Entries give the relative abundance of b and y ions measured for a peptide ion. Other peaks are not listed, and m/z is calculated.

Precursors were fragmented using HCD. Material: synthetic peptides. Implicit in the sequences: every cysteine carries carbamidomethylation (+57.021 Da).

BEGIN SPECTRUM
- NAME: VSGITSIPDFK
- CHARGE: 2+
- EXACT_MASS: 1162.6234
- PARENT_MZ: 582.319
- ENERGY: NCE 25
│ mz │ RelativeIntensity (%) │ Ion │
│ 1064.562 │ 29 │ y10 │
│ 977.530 │ 44 │ y9 │
│ 920.509 │ 7 │ y8 │
│ 807.425 │ 100 │ y7 │
│ 706.377 │ 35 │ y6 │
│ 619.345 │ 14 │ y5 │
│ 532.785 │ 7 │ y10²⁺ │
│ 506.261 │ 47 │ y4 │
│ 460.758 │ 5 │ y8²⁺ │
│ 458.261 │ 7 │ b5 │
│ 357.213 │ 21 │ b4 │
│ 294.181 │ 16 │ y2 │
│ 244.129 │ 16 │ b3 │
│ 187.108 │ 38 │ b2 │
│ 147.113 │ 21 │ y1 │
END SPECTRUM

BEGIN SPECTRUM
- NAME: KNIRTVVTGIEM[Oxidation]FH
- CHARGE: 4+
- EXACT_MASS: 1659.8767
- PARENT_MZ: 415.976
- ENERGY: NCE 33
│ mz │ RelativeIntensity (%) │ Ion │
│ 969.584 │ 4 │ b9 │
│ 811.515 │ 2 │ b7 │
│ 712.446 │ 5 │ b6 │
│ 692.307 │ 1 │ y5 │
│ 613.378 │ 1 │ b5 │
│ 579.223 │ 13 │ y4 │
│ 512.330 │ 1 │ b4 │
│ 485.296 │ 19 │ b9²⁺ │
│ 456.785 │ 4 │ b8²⁺ │
│ 450.181 │ 8 │ y3 │
│ 406.261 │ 8 │ b7²⁺ │
│ 356.727 │ 17 │ b6²⁺ │
│ 356.229 │ 1 │ b3 │
│ 346.657 │ 1 │ y5²⁺ │
│ 307.193 │ 2 │ b5²⁺ │
│ 303.145 │ 26 │ y2 │
│ 290.115 │ 1 │ y4²⁺ │
│ 225.594 │ 1 │ y3²⁺ │
│ 156.077 │ 100 │ y1 │
END SPECTRUM

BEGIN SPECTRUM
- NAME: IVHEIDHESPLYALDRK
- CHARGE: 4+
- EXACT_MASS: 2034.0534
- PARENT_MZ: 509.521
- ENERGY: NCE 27
│ mz │ RelativeIntensity (%) │ Ion │
│ 1060.506 │ 2 │ b9 │
│ 975.562 │ 4 │ y8 │
│ 843.428 │ 3 │ y14²⁺ │
│ 778.907 │ 4 │ y13²⁺ │
│ 765.425 │ 16 │ y6 │
│ 752.875 │ 3 │ b13²⁺ │
│ 717.357 │ 11 │ b12²⁺ │
│ 707.372 │ 8 │ b6 │
│ 664.852 │ 5 │ y11²⁺ │
│ 641.330 │ 25 │ y16³⁺ │
│ 635.825 │ 40 │ b11²⁺ │
│ 630.323 │ 3 │ b16³⁺ │
│ 608.308 │ 100 │ y15³⁺ │
│ 602.362 │ 36 │ y5 │
│ 596.322 │ 6 │ y10²⁺ │
│ 579.283 │ 26 │ b10²⁺ │
│ 562.621 │ 10 │ y14³⁺ │
│ 531.801 │ 11 │ y9²⁺ │
│ 531.325 │ 27 │ y4 │
│ 530.757 │ 31 │ b9²⁺ │
│ 488.285 │ 16 │ y8²⁺ │
│ 487.241 │ 7 │ b8²⁺ │
│ 479.261 │ 3 │ b4 │
│ 443.570 │ 5 │ y11³⁺ │
│ 422.719 │ 4 │ b7²⁺ │
│ 418.241 │ 19 │ y3 │
│ 383.216 │ 8 │ y6²⁺ │
│ 354.173 │ 2 │ b9³⁺ │
│ 350.219 │ 4 │ b3 │
│ 303.214 │ 6 │ y2 │
│ 301.685 │ 9 │ y5²⁺ │
│ 266.166 │ 7 │ y4²⁺ │
│ 240.134 │ 3 │ b4²⁺ │
│ 213.160 │ 11 │ b2 │
│ 152.111 │ 8 │ y2²⁺ │
│ 147.113 │ 10 │ y1 │
END SPECTRUM

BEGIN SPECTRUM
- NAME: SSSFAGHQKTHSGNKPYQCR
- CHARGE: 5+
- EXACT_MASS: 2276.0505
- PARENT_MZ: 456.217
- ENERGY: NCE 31
│ mz │ RelativeIntensity (%) │ Ion │
│ 802.392 │ 17 │ y13²⁺ │
│ 738.362 │ 16 │ y12²⁺ │
│ 723.324 │ 74 │ y5 │
│ 674.315 │ 15 │ y11²⁺ │
│ 672.659 │ 19 │ y17³⁺ │
│ 648.310 │ 17 │ b18³⁺ │
│ 626.271 │ 23 │ y4 │
│ 623.791 │ 14 │ y10²⁺ │
│ 623.636 │ 100 │ y16³⁺ │
│ 599.957 │ 61 │ y15³⁺ │
│ 580.950 │ 33 │ y14³⁺ │
│ 555.261 │ 44 │ y9²⁺ │
│ 535.263 │ 24 │ y13³⁺ │
│ 511.745 │ 10 │ y8²⁺ │
│ 492.577 │ 5 │ y12³⁺ │
│ 463.208 │ 22 │ y3 │
│ 449.879 │ 6 │ y11³⁺ │
│ 426.213 │ 8 │ y6²⁺ │
│ 416.196 │ 18 │ y10³⁺ │
│ 362.166 │ 31 │ y5²⁺ │
│ 335.150 │ 7 │ y2 │
│ 175.119 │ 12 │ y1 │
│ 175.071 │ 30 │ b2 │
END SPECTRUM

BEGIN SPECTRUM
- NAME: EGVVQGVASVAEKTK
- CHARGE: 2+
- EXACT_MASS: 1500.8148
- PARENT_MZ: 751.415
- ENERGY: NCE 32
│ mz │ RelativeIntensity (%) │ Ion │
│ 1355.717 │ 1 │ b14 │
│ 1216.690 │ 18 │ y12 │
│ 1126.574 │ 1 │ b12 │
│ 1117.621 │ 47 │ y11 │
│ 997.531 │ 1 │ b11 │
│ 989.563 │ 100 │ y10 │
│ 932.541 │ 16 │ y9 │
│ 926.494 │ 1 │ b10 │
│ 833.473 │ 57 │ y8 │
│ 762.436 │ 25 │ y7 │
│ 740.394 │ 2 │ b8 │
│ 686.893 │ 3 │ y14²⁺ │
│ 675.404 │ 9 │ y6 │
│ 669.357 │ 6 │ b7 │
│ 658.383 │ 4 │ y13²⁺ │
│ 608.848 │ 30 │ y12²⁺ │
│ 576.335 │ 21 │ y5 │
│ 570.288 │ 7 │ b6 │
│ 559.314 │ 16 │ y11²⁺ │
│ 513.267 │ 7 │ b5 │
│ 505.298 │ 11 │ y4 │
│ 385.208 │ 18 │ b4 │
│ 376.255 │ 16 │ y3 │
│ 286.140 │ 84 │ b3 │
│ 248.160 │ 12 │ y2 │
│ 187.071 │ 34 │ b2 │
│ 147.113 │ 6 │ y1 │
END SPECTRUM

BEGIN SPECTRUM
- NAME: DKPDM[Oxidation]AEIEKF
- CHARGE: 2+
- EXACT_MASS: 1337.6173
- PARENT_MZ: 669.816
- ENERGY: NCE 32
│ mz │ RelativeIntensity (%) │ Ion │
│ 1173.546 │ 2 │ b10 │
│ 1095.503 │ 100 │ y9 │
│ 1045.451 │ 38 │ b9 │
│ 998.450 │ 13 │ y8 │
│ 916.408 │ 24 │ b8 │
│ 883.423 │ 15 │ y7 │
│ 803.324 │ 36 │ b7 │
│ 736.388 │ 11 │ y6 │
│ 674.281 │ 16 │ b6 │
│ 665.350 │ 8 │ y5 │
│ 612.302 │ 19 │ y10²⁺ │
│ 603.244 │ 3 │ b5 │
│ 587.276 │ 3 │ b10²⁺ │
│ 548.255 │ 100 │ y9²⁺ │
│ 536.308 │ 15 │ y4 │
│ 456.209 │ 11 │ b4 │
│ 423.224 │ 20 │ y3 │
│ 402.166 │ 5 │ b7²⁺ │
│ 341.182 │ 4 │ b3 │
│ 337.644 │ 1 │ b6²⁺ │
│ 294.181 │ 82 │ y2 │
│ 244.129 │ 57 │ b2 │
│ 166.086 │ 17 │ y1 │
END SPECTRUM

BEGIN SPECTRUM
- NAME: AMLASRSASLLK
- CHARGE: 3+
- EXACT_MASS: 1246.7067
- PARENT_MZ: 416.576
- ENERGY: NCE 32
│ mz │ RelativeIntensity (%) │ Ion │
│ 1045.636 │ 1 │ y10 │
│ 932.552 │ 8 │ y9 │
│ 875.440 │ 1 │ b9 │
│ 861.515 │ 4 │ y8 │
│ 774.483 │ 1 │ y7 │
│ 618.382 │ 2 │ y6 │
│ 588.842 │ 16 │ y11²⁺ │
│ 531.350 │ 1 │ y5 │
│ 523.322 │ 100 │ y10²⁺ │
│ 466.780 │ 53 │ y9²⁺ │
│ 460.313 │ 2 │ y4 │
│ 431.261 │ 11 │ y8²⁺ │
│ 373.281 │ 2 │ y3 │
│ 359.189 │ 1 │ b7²⁺ │
│ 316.169 │ 3 │ b3 │
│ 260.197 │ 33 │ y2 │
│ 203.085 │ 35 │ b2 │
│ 147.113 │ 83 │ y1 │
END SPECTRUM

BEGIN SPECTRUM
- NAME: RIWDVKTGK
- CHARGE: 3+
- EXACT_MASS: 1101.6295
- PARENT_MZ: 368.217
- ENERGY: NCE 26
│ mz │ RelativeIntensity (%) │ Ion │
│ 833.452 │ 1 │ y7 │
│ 798.462 │ 2 │ b6 │
│ 670.367 │ 9 │ b5 │
│ 647.372 │ 4 │ y6 │
│ 571.299 │ 100 │ b4 │
│ 532.345 │ 4 │ y5 │
│ 478.769 │ 3 │ b8²⁺ │
│ 456.272 │ 4 │ b3 │
│ 450.259 │ 2 │ b7²⁺ │
│ 433.277 │ 25 │ y4 │
│ 324.190 │ 1 │ y6²⁺ │
│ 305.182 │ 32 │ y3 │
│ 286.153 │ 1 │ b4²⁺ │
│ 270.192 │ 8 │ b2 │
│ 266.676 │ 51 │ y5²⁺ │
│ 228.640 │ 2 │ b3²⁺ │
│ 217.142 │ 4 │ y4²⁺ │
│ 204.134 │ 5 │ y2 │
│ 147.113 │ 5 │ y1 │
END SPECTRUM

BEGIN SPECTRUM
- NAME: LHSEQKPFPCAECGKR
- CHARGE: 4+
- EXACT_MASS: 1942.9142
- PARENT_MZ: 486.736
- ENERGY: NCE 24
│ mz │ RelativeIntensity (%) │ Ion │
│ 977.429 │ 4 │ y8 │
│ 739.356 │ 3 │ y12²⁺ │
│ 723.378 │ 7 │ b6 │
│ 720.346 │ 2 │ y6 │
│ 712.835 │ 2 │ b12²⁺ │
│ 675.326 │ 4 │ y11²⁺ │
│ 649.309 │ 4 │ y5 │
│ 648.314 │ 7 │ b11²⁺ │
│ 612.795 │ 7 │ b10²⁺ │
│ 611.279 │ 46 │ y10²⁺ │
│ 610.951 │ 11 │ y15³⁺ │
│ 595.283 │ 9 │ b5 │
│ 565.264 │ 100 │ y14³⁺ │
│ 562.752 │ 6 │ y9²⁺ │
│ 536.254 │ 3 │ y13³⁺ │
│ 520.266 │ 6 │ y4 │
│ 493.239 │ 7 │ y12³⁺ │
│ 489.218 │ 38 │ y8²⁺ │
│ 484.253 │ 8 │ b8²⁺ │
│ 475.559 │ 5 │ b12³⁺ │
│ 467.225 │ 8 │ b4 │
│ 450.553 │ 2 │ y11³⁺ │
│ 410.719 │ 2 │ b7²⁺ │
│ 407.855 │ 15 │ y10³⁺ │
│ 362.193 │ 3 │ b6²⁺ │
│ 360.235 │ 4 │ y3 │
│ 338.182 │ 3 │ b3 │
│ 326.481 │ 2 │ y8³⁺ │
│ 260.637 │ 4 │ y4²⁺ │
│ 251.150 │ 30 │ b2 │
│ 175.119 │ 4 │ y1 │
END SPECTRUM

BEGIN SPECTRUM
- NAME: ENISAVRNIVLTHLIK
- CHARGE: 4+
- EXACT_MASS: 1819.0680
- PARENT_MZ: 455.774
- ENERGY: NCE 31
│ mz │ RelativeIntensity (%) │ Ion │
│ 823.540 │ 25 │ y7 │
│ 732.456 │ 59 │ y13²⁺ │
│ 724.472 │ 100 │ y6 │
│ 688.940 │ 22 │ y12²⁺ │
│ 653.422 │ 30 │ y11²⁺ │
│ 611.388 │ 49 │ y5 │
│ 603.888 │ 5 │ y10²⁺ │
│ 510.340 │ 19 │ y4 │
│ 488.640 │ 32 │ y13³⁺ │
│ 459.629 │ 13 │ y12³⁺ │
│ 435.950 │ 12 │ y11³⁺ │
│ 412.274 │ 8 │ y7²⁺ │
│ 402.928 │ 9 │ y10³⁺ │
│ 373.281 │ 14 │ y3 │
│ 362.739 │ 14 │ y6²⁺ │
│ 306.197 │ 9 │ y5²⁺ │
│ 260.197 │ 29 │ y2 │
│ 255.674 │ 3 │ y4²⁺ │
│ 244.093 │ 15 │ b2 │
│ 187.144 │ 2 │ y3²⁺ │
│ 147.113 │ 34 │ y1 │
END SPECTRUM

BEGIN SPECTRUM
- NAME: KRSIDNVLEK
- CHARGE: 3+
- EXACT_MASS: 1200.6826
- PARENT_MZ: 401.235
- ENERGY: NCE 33
│ mz │ RelativeIntensity (%) │ Ion │
│ 813.458 │ 15 │ b7 │
│ 717.378 │ 17 │ y6 │
│ 714.389 │ 40 │ b6 │
│ 602.351 │ 29 │ y5 │
│ 600.346 │ 30 │ b5 │
│ 537.301 │ 11 │ y9²⁺ │
│ 488.308 │ 26 │ y4 │
│ 485.319 │ 16 │ b4 │
│ 407.233 │ 13 │ b7²⁺ │
│ 389.239 │ 73 │ y3 │
│ 372.235 │ 16 │ b3 │
│ 357.698 │ 14 │ b6²⁺ │
│ 300.677 │ 25 │ b5²⁺ │
│ 276.155 │ 54 │ y2 │
│ 243.163 │ 6 │ b4²⁺ │
│ 147.113 │ 100 │ y1 │
END SPECTRUM